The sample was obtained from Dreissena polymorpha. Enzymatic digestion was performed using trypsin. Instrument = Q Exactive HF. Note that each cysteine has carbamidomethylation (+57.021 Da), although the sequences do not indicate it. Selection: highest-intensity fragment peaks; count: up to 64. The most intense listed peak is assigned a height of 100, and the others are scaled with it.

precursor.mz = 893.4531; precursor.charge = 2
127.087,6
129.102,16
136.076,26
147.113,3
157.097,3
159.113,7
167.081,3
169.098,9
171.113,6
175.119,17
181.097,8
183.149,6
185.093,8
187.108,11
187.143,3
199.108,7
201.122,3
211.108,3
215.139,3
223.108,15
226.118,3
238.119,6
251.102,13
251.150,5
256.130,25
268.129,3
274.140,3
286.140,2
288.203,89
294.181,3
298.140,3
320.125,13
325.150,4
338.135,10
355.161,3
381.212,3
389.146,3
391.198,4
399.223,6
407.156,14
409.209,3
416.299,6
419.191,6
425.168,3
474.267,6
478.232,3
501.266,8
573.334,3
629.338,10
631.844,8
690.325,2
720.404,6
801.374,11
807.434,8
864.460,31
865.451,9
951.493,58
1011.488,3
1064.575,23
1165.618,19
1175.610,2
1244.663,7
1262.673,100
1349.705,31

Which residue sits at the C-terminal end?
Residue: arginine (R).

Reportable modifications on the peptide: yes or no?
No, nothing to report.

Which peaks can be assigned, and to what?
immonium Y = 136.076 | internal SP-CO = 157.097 | a2 = 159.113 | internal SP-H2O = 167.081 | b2-H2O = 169.098 | internal VA = 171.113 | y1 = 175.119 | internal PT-H2O = 181.097 | internal SP = 185.093 | b2 = 187.108 | internal TL-CO = 187.143 | internal PT = 199.108 | internal LS = 201.122 | internal TL = 215.139 | internal SY-CO = 223.108 | internal SY = 251.102 | b3-H2O = 256.130 | internal SPT-H2O = 268.129 | b3 = 274.140 | internal SPT = 286.140 | y2 = 288.203 | internal SSY-H2O = 320.125 | internal SSY = 338.135 | internal GSFV = 391.198 | internal SPTL = 399.223 | b4-H2O = 419.191 | internal SSYS = 425.168 | y4 = 474.267 | y5 = 573.334 | y12++ = 631.844 | y6 = 720.404 | y7 = 807.434 | y8 = 864.460 | y9 = 951.493 | y10 = 1064.575 | y11 = 1165.618 | y12-H2O = 1244.663 | y12 = 1262.673 | y13 = 1349.705

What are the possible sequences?
- VSSYSPTLSGSFVADLR [99%]

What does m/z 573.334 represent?
The ion observed at m/z 573.334 is y5. It represents the last 5 residues (VADLR), charge 1+.

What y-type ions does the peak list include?
y1, y2, y4, y5, y6, y7, y8, y9, y10, y11, y12 and y13.